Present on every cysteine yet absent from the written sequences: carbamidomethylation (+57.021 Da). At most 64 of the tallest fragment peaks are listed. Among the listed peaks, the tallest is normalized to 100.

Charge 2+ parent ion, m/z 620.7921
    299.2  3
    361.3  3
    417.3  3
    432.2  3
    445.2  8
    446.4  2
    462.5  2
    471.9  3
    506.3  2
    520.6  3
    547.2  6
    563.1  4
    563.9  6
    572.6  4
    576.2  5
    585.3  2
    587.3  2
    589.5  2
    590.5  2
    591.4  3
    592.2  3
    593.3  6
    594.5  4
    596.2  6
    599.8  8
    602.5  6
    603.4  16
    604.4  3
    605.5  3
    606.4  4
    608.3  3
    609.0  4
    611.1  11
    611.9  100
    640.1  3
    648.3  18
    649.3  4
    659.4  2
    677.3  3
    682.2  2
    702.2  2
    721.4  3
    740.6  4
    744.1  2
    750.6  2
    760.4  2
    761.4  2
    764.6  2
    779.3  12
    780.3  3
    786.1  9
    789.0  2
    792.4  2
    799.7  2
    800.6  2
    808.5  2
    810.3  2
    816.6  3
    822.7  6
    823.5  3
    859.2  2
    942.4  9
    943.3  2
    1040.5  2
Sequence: QGLYMTDAWR (99%)
PTMs: none
Formula: C55H81N15O16S
Calculated mass: 1239.5706 Da
Intensity explained: 53%
Bonds covered: 6 of 9
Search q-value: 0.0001
Observed mass: 1239.570 Da
Order not fixed by the main ion series: Q1-L3, W9-R10
Peak annotations: b(3) = 299.2 | y(2) = 361.3 | y(3) = 432.2 | b(4)-17 = 445.2 | b(4)-17 13C = 446.4 | y(4) = 547.2 | b(5)-17 = 576.2 | b(5) = 593.3 | p-18^2+ = 611.9 | y(5) = 648.3 | y(5) 13C = 649.3 | b(6)-17 = 677.3 | y(6) = 779.3 | y(6) 13C = 780.3 | y(7) = 942.4 | y(7) 13C = 943.3

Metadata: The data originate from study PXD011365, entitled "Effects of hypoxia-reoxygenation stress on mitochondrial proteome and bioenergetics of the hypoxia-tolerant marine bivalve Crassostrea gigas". Sample: Magallana gigas. Sample details: material: gill mitochondria; extract: phosphoprotein-enriched mitochondrial proteins. Cleavage enzyme: trypsin. MS2 resolution: low (0.5 m/z tolerance).